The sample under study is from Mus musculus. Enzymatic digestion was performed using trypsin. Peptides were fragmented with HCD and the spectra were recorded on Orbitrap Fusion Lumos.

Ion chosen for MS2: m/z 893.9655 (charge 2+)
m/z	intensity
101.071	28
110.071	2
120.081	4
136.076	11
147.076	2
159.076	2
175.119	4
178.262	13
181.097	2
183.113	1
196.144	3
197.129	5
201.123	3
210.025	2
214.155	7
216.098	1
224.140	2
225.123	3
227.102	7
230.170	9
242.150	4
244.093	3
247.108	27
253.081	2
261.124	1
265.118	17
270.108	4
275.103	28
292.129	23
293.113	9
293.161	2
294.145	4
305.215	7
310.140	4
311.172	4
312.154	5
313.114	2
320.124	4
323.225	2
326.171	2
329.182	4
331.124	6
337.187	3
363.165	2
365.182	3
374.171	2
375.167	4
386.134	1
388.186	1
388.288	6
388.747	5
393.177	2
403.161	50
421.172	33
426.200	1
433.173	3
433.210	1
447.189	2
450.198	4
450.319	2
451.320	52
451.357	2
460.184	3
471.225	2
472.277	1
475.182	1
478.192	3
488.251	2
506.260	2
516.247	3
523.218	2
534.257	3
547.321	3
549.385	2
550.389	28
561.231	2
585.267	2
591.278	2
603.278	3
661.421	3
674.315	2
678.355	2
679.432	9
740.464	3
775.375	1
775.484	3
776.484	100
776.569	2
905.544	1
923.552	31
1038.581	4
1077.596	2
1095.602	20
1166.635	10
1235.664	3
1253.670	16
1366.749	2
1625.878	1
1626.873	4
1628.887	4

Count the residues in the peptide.
13 residues long.

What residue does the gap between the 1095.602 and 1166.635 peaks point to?
The spacing comes out at 71.033. That corresponds to alanine (A), residue mass 71.037.

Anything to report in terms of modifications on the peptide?
Yes (a TMTpro tag on K13).

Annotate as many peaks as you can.
451.320: y1 +K[TMTpro]
550.389: y2 +V
679.432: y3 +E
776.484: y4 +P
923.552: y5 +F
1038.581: y6 +D
1095.602: y7 +G
1166.635: y8 +A
1253.670: y9 +S
1366.749: y10 +I
293.113: b2 +EY
421.172: b3 +Q
534.257: b4 +I
661.421: y3-H2O
905.544: y5-H2O
1077.596: y7-H2O
1235.664: y9-H2O
275.103: b2-H2O
403.161: b3-H2O
516.247: b4-H2O
603.278: b5-H2O
674.315: b6-H2O
265.118: a2
393.177: a3
506.260: a4
159.076: internal SA
183.113: internal IS-H2O
201.123: internal IS
214.155: internal QI-CO
216.098: internal SAG
227.102: internal PE
242.150: internal QI
244.093: internal AGD
292.129: internal YQ
311.172: internal QIS-H2O
320.124: internal GDF
326.171: internal PEV
329.182: internal QIS
331.124: internal SAGD
374.171: internal FPE
101.071: Q immonium
120.081: F immonium
136.076: Y immonium
305.215: tag ion

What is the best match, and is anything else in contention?
1) EYQISAGDFPEVK[TMTpro] (0.99)

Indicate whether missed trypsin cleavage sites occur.
Missed cleavages: none.

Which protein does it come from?
EH domain-containing protein 4 (Ehd4, Q9EQP2), residues 348 to 360.

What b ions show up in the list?
b2, b3 and b4.

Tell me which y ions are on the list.
y1, y2, y3, y4, y5, y6, y7, y8, y9 and y10.